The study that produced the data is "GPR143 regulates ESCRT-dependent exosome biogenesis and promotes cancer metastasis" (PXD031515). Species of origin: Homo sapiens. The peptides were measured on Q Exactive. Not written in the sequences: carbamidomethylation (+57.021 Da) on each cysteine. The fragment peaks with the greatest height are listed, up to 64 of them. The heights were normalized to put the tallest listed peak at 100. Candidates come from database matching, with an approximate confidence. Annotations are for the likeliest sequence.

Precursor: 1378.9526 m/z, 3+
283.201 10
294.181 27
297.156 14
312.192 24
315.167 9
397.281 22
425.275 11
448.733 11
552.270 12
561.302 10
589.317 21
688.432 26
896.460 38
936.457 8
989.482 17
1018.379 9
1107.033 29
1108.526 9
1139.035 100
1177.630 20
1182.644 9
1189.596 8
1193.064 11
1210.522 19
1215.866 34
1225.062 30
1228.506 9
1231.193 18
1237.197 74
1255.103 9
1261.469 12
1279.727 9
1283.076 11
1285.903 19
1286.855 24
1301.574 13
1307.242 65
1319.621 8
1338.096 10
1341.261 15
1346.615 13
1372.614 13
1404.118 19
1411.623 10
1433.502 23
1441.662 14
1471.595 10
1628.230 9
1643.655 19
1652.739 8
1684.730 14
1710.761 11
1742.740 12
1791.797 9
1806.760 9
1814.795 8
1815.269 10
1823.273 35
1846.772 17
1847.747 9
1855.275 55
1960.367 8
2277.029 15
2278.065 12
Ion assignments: none made
Potential peptides: no confident match